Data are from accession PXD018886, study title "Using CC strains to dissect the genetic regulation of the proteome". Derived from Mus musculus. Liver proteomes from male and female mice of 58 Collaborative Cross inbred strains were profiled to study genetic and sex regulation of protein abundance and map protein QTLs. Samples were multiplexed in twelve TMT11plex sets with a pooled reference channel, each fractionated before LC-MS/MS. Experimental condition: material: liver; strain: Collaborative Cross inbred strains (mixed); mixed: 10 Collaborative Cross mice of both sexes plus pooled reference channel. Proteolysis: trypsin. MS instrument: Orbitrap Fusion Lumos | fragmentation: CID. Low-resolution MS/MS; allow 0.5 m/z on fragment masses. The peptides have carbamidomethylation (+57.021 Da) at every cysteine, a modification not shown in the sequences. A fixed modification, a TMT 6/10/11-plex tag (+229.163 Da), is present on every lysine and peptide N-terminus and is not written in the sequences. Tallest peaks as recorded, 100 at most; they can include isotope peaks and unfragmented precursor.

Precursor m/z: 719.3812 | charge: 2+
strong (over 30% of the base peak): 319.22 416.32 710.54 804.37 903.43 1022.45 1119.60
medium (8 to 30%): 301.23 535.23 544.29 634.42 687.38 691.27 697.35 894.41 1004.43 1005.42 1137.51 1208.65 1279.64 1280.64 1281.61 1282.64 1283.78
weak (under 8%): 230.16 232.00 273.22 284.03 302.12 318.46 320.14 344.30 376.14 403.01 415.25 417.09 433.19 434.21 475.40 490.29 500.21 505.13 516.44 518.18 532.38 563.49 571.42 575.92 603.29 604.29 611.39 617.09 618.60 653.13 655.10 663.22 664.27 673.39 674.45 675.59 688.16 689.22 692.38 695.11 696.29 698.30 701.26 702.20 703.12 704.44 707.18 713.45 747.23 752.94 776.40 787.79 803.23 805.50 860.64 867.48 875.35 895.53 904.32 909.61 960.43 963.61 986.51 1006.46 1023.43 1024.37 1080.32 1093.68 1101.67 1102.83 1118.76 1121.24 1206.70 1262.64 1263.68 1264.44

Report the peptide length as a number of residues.
Length: 11 residues.

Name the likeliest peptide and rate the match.
ADQFLVTDSGR
How sure: 99%

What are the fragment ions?
* 273.22 = a1
* 301.23 = b1
* 319.22 = y3
* 416.32 = b2
* 434.21 = y4
* 518.18 = y5-NH3
* 535.23 = y5
* 544.29 = b3
* 634.42 = y6
* 673.39 = b4-H2O
* 674.45 = b4-NH3
* 675.59 = b4-NH3 13C
* 691.27 = b4
* 692.38 = b4 13C
* 710.54 = p-H2O^2
* 747.23 = y7
* 776.40 = a5
* 804.37 = b5
* 805.50 = b5 13C
* 894.41 = y8
* 895.53 = y8 13C
* 903.43 = b6
* 904.32 = b6 13C
* 986.51 = b7-H2O
* 1004.43 = b7
* 1022.45 = y9
* 1023.43 = y9 13C
* 1101.67 = b8-H2O
* 1102.83 = b8-H2O 13C
* 1119.60 = b8
* 1137.51 = y10
* 1206.70 = b9

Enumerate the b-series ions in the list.
b1, b2, b3, b4, b5, b6, b7, b8 and b9.

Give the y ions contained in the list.
y3, y4, y5, y6, y7, y8, y9 and y10.